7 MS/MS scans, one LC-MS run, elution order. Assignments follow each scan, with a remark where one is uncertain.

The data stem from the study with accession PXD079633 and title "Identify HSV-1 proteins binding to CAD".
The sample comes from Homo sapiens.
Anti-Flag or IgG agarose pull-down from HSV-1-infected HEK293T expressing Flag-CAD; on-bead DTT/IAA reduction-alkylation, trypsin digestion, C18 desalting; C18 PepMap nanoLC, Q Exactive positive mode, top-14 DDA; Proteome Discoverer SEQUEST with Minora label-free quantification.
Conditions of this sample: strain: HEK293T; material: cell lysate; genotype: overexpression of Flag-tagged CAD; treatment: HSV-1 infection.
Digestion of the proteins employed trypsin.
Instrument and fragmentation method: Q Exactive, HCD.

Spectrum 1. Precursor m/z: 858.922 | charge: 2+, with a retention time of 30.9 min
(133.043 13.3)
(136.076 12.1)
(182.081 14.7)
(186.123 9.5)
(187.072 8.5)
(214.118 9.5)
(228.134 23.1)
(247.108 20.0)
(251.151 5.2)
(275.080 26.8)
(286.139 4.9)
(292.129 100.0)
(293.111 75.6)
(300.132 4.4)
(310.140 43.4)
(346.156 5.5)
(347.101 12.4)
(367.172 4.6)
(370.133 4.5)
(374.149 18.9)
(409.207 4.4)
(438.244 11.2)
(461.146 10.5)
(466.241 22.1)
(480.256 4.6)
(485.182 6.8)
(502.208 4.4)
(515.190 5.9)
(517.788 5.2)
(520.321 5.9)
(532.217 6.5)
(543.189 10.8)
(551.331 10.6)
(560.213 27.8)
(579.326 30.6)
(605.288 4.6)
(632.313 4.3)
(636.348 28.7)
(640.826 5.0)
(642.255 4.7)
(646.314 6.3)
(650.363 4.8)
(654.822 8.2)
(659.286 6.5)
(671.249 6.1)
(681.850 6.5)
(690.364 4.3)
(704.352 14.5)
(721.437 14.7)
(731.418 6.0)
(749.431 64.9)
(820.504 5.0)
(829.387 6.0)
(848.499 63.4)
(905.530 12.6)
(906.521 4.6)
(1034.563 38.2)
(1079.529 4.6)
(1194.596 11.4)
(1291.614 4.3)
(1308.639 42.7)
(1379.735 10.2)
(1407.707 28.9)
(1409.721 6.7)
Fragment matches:
| m/z | ion |
|---|---|
| 182.081 | y1 |
| 310.140 | y2 |
| 409.207 | y3 |
| 466.241 | b4 |
| 579.326 | b5 |
| 636.348 | b6 |
| 749.431 | b7 |
| 848.499 | b8 |
| 1034.563 | b10 |
| 517.788 | b10 2+ |
| 1194.596 | b11 |
| 1308.639 | b12 |
| 654.822 | b12 2+ |
| 1407.707 | b13 |
| 704.352 | b13 2+ |
| 292.129 | y2-H2O |
| 293.111 | y2-NH3 |
| 731.418 | b7-H2O |
| 1291.614 | b12-NH3 |
| 646.314 | b12-NH3 2+ |
| 438.244 | a4 |
| 551.331 | a5 |
| 721.437 | a7 |
| 820.504 | a8 |
| 186.123 | int NV-CO |
| 187.072 | int GE |
| 214.118 | int NV |
| 228.134 | int VQ |
| 251.151 | int HL |
| 275.080 | int C[+57.0215]N |
| 286.139 | int VGE |
| 347.101 | int GEC[+57.0215] |
| 367.172 | int TQH |
| 374.149 | int C[+57.0215]NV |
| 461.146 | int GEC[+57.0215]N |
| 480.256 | int TQHL |
| 502.208 | int C[+57.0215]NVQ |
| 133.043 | imm. C(cam) |
| 136.076 | imm. Y |
Proposed sequence: VTQHLGIVGEC[+57.0215]NVQY
Conf.: almost certain

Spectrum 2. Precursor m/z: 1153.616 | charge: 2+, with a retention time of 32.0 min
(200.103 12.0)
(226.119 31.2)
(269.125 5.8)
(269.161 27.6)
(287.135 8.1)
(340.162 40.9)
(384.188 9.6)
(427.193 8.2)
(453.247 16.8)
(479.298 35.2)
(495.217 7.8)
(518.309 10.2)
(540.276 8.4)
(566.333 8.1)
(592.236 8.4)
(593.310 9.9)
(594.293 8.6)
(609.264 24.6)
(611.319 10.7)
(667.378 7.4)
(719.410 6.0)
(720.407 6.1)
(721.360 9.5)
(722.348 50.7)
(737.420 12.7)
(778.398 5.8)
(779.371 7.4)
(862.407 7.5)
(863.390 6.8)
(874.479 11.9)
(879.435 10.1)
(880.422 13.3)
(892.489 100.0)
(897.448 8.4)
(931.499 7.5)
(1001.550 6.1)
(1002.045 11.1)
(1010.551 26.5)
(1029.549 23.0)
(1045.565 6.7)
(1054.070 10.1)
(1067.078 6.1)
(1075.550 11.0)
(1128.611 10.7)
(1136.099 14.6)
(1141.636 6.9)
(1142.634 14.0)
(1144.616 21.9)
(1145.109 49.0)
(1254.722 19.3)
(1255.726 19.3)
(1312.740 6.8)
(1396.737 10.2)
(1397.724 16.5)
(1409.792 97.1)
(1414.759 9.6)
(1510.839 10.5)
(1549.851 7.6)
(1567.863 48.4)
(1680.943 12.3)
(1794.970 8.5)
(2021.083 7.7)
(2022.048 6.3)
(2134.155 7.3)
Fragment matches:
| m/z | ion |
|---|---|
| 269.161 | y2 |
| 479.298 | y4 |
| 566.333 | y5 |
| 667.378 | y6 |
| 892.489 | y8 |
| 1029.549 | y9 |
| 1142.634 | y10 |
| 1255.726 | y11 |
| 1312.740 | y12 |
| 1409.792 | y13 |
| 1510.839 | y14 |
| 1567.863 | y15 |
| 1680.943 | y16 |
| 1010.551 | y19 2+ |
| 1054.070 | y20 2+ |
| 200.103 | b2 |
| 287.135 | b3 |
| 384.188 | b4 |
| 897.448 | b9 |
| 874.479 | y8-H2O |
| 1549.851 | y15-H2O |
| 1001.550 | y19-H2O 2+ |
| 1002.045 | y19-NH3 2+ |
| 1045.565 | y20-NH3 2+ |
| 269.125 | b3-H2O |
| 495.217 | b5-NH3 |
| 609.264 | b6-NH3 |
| 721.360 | b7-H2O |
| 722.348 | b7-NH3 |
| 779.371 | b8-NH3 |
| 879.435 | b9-H2O |
| 880.422 | b9-NH3 |
| 1396.737 | b14-H2O |
| 1397.724 | b14-NH3 |
| 1067.078 | b21-H2O 2+ |
| 1144.616 | prec-H2O 2+ |
| 1145.109 | prec-NH3 2+ |
| 226.119 | int PQ |
| 340.162 | int PQN |
| 427.193 | int SPQN |
| 453.247 | int PQNL |
| 518.309 | int PGLLH |
| 611.319 | int PQNLGT |
Proposed sequence: QASPQNLGTPGLLHPQTSPLLH
Conf.: almost certain

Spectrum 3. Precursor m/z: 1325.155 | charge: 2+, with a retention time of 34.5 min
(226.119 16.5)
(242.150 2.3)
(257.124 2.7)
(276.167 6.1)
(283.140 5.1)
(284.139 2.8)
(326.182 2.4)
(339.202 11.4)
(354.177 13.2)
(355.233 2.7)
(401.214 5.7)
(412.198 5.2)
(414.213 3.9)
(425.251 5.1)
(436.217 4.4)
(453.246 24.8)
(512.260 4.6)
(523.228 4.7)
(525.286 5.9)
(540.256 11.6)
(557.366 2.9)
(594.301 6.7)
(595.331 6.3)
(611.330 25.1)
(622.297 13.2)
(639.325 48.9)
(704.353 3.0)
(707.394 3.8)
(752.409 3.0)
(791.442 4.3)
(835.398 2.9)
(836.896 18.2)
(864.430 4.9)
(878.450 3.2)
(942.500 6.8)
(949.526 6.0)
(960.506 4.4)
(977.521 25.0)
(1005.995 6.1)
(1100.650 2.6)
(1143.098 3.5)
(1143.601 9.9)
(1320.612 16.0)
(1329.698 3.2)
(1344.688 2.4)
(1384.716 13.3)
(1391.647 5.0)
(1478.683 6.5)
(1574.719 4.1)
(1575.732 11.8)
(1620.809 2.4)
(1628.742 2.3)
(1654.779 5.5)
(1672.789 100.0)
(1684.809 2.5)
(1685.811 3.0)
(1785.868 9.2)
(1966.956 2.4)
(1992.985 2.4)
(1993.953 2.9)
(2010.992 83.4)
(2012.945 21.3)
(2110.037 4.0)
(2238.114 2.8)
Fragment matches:
| m/z | ion |
|---|---|
| 401.214 | y3 |
| 704.353 | y6 |
| 835.398 | y7 |
| 1320.612 | y12 |
| 1391.647 | y13 |
| 1478.683 | y14 |
| 1575.732 | y15 |
| 1672.789 | y16 |
| 836.896 | y16 2+ |
| 1785.868 | y17 |
| 2010.992 | y19 |
| 1005.995 | y19 2+ |
| 2110.037 | y20 |
| 2238.114 | y22 |
| 284.139 | b2 |
| 412.198 | b3 |
| 540.256 | b5 |
| 639.325 | b6 |
| 864.430 | b8 |
| 977.521 | b9 |
| 1329.698 | b13 |
| 1654.779 | y16-H2O |
| 1992.985 | y19-H2O |
| 1993.953 | y19-NH3 |
| 523.228 | b5-NH3 |
| 622.297 | b6-NH3 |
| 512.260 | a5 |
| 611.330 | a6 |
| 949.526 | a9 |
| 226.119 | int PQ |
| 242.150 | int QL |
| 257.124 | int QGA |
| 283.140 | int PQG |
| 339.202 | int PQL |
| 354.177 | int PQGA |
| 453.246 | int PQGAV |
Proposed sequence: WPQGAVPQLPPSAPATSEMTTTPER
Conf.: almost certain

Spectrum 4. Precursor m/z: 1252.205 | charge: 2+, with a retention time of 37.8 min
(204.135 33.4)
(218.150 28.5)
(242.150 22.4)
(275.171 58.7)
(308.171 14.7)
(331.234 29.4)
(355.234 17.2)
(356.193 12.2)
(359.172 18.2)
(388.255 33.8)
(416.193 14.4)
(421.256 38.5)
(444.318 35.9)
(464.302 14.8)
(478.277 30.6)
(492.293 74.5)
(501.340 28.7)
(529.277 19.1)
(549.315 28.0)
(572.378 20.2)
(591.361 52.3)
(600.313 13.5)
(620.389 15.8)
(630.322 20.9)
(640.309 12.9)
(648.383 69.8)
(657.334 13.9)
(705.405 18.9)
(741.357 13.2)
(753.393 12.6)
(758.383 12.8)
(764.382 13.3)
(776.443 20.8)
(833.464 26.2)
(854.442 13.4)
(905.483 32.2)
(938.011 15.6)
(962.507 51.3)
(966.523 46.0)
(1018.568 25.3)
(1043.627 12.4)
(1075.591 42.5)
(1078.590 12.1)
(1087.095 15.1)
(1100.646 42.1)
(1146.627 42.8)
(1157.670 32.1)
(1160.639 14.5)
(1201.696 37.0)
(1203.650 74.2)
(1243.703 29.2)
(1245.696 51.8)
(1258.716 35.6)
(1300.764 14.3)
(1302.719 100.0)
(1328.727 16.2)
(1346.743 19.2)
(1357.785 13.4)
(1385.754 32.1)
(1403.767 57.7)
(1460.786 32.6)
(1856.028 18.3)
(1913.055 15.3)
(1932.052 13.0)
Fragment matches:
| m/z | ion |
|---|---|
| 218.150 | y2 |
| 331.234 | y3 |
| 444.318 | y4 |
| 572.378 | y5 |
| 1043.627 | y9 |
| 1100.646 | y10 |
| 1201.696 | y11 |
| 1300.764 | y12 |
| 1856.028 | y16 |
| 1913.055 | y17 |
| 421.256 | b4 |
| 492.293 | b5 |
| 591.361 | b6 |
| 648.383 | b7 |
| 776.443 | b8 |
| 962.507 | b9 |
| 1075.591 | b10 |
| 1203.650 | b11 |
| 1302.719 | b12 |
| 1403.767 | b13 |
| 1460.786 | b14 |
| 1932.052 | b18 |
| 966.523 | b18 2+ |
| 1087.095 | b20 2+ |
| 1385.754 | b13-H2O |
| 464.302 | a5 |
| 620.389 | a7 |
| 1243.703 | prec-NH3 2+ |
| 242.150 | int LQ |
| 308.171 | int VHA |
| 355.234 | int LQL |
| 356.193 | int NLQ |
| 359.172 | int PFN |
| 416.193 | int GPFN |
| 600.313 | int PFNLQ |
Proposed sequence: AIVHAVGQE[+57.0215]LQVTGPFNLQLIAK
Conf.: about even
Next best: AIVH[+57.0215]AVGQELQVTGPFNLQLIAK (less likely)
The peaks do not settle the modification site.

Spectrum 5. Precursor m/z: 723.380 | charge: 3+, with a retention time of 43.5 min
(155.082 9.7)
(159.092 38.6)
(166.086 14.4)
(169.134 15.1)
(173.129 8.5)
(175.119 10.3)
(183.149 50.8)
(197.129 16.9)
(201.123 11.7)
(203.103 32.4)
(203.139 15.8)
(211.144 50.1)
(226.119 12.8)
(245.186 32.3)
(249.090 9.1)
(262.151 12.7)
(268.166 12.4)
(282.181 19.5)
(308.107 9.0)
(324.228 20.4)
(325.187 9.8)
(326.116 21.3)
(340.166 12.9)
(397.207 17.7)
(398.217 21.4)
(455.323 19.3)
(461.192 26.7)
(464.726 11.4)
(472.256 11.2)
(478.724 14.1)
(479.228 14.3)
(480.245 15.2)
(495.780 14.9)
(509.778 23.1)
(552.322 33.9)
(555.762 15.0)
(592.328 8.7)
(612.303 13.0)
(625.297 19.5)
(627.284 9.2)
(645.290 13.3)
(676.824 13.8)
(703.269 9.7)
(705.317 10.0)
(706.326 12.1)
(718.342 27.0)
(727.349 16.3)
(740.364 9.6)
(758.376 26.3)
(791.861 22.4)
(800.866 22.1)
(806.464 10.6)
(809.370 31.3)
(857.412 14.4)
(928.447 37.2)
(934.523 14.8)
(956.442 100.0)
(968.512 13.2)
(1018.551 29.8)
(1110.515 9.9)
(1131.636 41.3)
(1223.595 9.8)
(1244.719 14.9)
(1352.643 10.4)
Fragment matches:
| m/z | ion |
|---|---|
| 245.186 | y2 |
| 455.323 | y4 |
| 461.192 | b4 |
| 809.370 | b8 |
| 956.442 | b9 |
| 478.724 | b9 2+ |
| 1110.515 | b11 |
| 555.762 | b11 2+ |
| 1223.595 | b12 |
| 612.303 | b12 2+ |
| 1352.643 | b13 |
| 676.824 | b13 2+ |
| 727.349 | b14 2+ |
| 800.866 | b15 2+ |
| 857.412 | b16 2+ |
| 718.342 | b14-H2O 2+ |
| 791.861 | b15-H2O 2+ |
| 928.447 | a9 |
| 268.166 | int PGL |
| 324.228 | int LPL |
| 397.207 | int PGLE |
| 398.217 | int GSRP |
| 645.290 | int PGLETM[+15.9949] |
| 479.228 | b9 2+ iso1 |
Proposed sequence: C[+57.0215]GSRPPPGFPGLETM[+15.9949]LPLLL
Conf.: almost certain

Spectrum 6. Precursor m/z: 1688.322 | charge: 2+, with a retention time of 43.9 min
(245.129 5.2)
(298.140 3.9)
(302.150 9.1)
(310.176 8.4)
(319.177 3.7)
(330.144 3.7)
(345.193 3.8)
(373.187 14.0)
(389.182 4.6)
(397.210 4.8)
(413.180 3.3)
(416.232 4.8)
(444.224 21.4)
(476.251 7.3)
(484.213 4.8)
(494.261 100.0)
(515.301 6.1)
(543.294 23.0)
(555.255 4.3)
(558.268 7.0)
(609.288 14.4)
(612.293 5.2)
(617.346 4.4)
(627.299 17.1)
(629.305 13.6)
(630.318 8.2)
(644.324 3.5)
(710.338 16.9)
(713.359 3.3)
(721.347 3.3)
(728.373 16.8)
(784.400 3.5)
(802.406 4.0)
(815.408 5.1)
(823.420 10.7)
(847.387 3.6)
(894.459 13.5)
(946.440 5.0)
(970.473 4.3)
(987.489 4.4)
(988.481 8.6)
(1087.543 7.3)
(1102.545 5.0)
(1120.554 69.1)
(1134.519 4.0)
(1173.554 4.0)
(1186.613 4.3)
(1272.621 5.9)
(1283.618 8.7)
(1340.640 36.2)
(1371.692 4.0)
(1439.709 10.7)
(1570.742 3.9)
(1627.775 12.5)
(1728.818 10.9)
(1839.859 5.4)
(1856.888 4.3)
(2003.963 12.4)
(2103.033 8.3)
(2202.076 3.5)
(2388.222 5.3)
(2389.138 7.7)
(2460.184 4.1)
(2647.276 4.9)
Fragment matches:
| m/z | ion |
|---|---|
| 310.176 | y2 |
| 397.210 | y3 |
| 494.261 | y4 |
| 609.288 | y5 |
| 710.338 | y6 |
| 823.420 | y7 |
| 894.459 | y8 |
| 1120.554 | y10 |
| 1283.618 | y11 |
| 1340.640 | y12 |
| 1439.709 | y13 |
| 1570.742 | y14 |
| 1627.775 | y15 |
| 1728.818 | y16 |
| 1856.888 | y17 |
| 2202.076 | y20 |
| 2647.276 | y25 |
| 558.268 | b6 |
| 629.305 | b7 |
| 728.373 | b8 |
| 815.408 | b9 |
| 987.489 | b11 |
| 1173.554 | b13 |
| 1272.621 | b14 |
| 1371.692 | b15 |
| 476.251 | y4-H2O |
| 1102.545 | y10-H2O |
| 1839.859 | y17-NH3 |
| 413.180 | b4-NH3 |
| 970.473 | b11-NH3 |
| 245.129 | int PF |
| 298.140 | int PEA |
| 302.150 | int PFG |
| 373.187 | int QPF |
| 444.224 | int PFGAA |
| 543.294 | int PFGAAV |
| 627.299 | int PEALTD |
Proposed sequence: GQPFGAAVSTAGEVVFQTGMVGYPEALTDPSYK picked at isotope +1
Conf.: almost certain

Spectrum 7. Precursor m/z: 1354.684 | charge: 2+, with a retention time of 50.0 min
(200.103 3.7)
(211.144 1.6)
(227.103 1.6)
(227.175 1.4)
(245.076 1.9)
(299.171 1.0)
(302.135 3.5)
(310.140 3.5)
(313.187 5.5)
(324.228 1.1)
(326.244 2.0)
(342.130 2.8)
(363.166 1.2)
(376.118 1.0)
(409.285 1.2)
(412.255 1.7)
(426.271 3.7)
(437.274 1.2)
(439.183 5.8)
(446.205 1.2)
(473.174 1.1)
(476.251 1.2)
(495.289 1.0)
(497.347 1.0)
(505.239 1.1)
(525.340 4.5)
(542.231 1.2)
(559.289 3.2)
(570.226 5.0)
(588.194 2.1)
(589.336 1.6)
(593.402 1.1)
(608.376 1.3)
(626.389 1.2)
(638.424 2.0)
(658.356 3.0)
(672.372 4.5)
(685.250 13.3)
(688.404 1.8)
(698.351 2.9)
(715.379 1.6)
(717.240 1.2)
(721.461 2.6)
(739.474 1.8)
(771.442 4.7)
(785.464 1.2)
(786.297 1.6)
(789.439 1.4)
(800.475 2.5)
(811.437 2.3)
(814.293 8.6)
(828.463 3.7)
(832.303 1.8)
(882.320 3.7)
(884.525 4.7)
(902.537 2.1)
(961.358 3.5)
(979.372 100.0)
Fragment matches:
| m/z | ion |
|---|---|
| 882.320 | y7 |
| 979.372 | y8 |
| 200.103 | b2 |
| 313.187 | b3 |
| 426.271 | b4 |
| 525.340 | b5 |
| 638.424 | b6 |
| 739.474 | b7 |
| 902.537 | b8 |
| 961.358 | y8-H2O |
| 721.461 | b7-H2O |
| 884.525 | b8-H2O |
| 497.347 | a5 |
| 211.144 | int PL |
| 227.175 | int IL |
| 245.076 | int DE |
| 310.140 | int PPD |
| 324.228 | int PLI |
| 326.244 | int ILV |
| 342.130 | int PDE |
| 376.118 | int DEM |
| 439.183 | int PPDE |
| 473.174 | int PDEM |
| 495.289 | int PLIGN |
| 570.226 | int PPDEM |
| 588.194 | int PDEMD |
| 658.356 | int PLIGNY |
| 685.250 | int PPDEMD |
| 717.240 | int PDEMDE |
Proposed sequence: AQILVLTYPLIGNYGIPPDEMDEF
Conf.: highly likely